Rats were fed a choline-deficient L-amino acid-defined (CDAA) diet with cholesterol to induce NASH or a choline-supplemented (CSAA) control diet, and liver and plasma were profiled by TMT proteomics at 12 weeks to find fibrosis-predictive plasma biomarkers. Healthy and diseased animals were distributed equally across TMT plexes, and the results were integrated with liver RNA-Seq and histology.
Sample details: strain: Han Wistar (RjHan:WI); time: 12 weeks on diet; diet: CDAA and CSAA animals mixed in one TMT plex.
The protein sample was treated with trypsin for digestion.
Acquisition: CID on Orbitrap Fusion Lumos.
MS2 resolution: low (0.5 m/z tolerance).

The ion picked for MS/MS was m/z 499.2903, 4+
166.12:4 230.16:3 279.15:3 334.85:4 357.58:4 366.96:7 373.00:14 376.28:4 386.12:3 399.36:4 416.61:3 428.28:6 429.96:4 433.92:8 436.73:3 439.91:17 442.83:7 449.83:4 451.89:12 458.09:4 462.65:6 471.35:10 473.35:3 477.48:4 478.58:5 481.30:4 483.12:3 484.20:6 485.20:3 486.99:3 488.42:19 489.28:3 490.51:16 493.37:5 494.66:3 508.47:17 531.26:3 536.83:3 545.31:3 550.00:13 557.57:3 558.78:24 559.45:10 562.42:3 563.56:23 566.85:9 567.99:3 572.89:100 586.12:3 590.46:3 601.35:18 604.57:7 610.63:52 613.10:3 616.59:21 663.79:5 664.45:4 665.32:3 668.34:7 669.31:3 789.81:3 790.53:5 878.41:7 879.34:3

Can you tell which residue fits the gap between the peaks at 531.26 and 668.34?
Gap 137.08: histidine (H), residue mass 137.06.

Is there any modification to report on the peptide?
Yes. Mods: a TMT 6/10/11-plex tag on the N-terminus and a TMT 6/10/11-plex tag on K4.

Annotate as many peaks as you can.
y1 +F = 166.12, y2 +I = 279.15, y4 +DH = 531.26, y5 +H = 668.34, y7 +PI = 878.41, y7^2 = 439.91, y8^2 +T = 490.51, b3 +(tmt)-VTD = 545.31, b4^2 +K(tmt) = 451.89, b5^2 +L = 508.47, b6^2 +T = 558.78, b11^3 = 572.89, b12^3 +I = 610.63, b6-H2O^2 or y12-H2O^3 = 550.00, y5 isotope = 669.31, y7 isotope = 879.34

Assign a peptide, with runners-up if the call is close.
- (tmt)-VTDK(tmt)LTPIHDHIF | 0.99

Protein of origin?
Proteasome subunit beta type-6 (Psmb6, P28073), residues 63 to 75 (other genes whose proteins hold it: 1).

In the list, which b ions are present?
b3, b4, b5, b6, b11 and b12.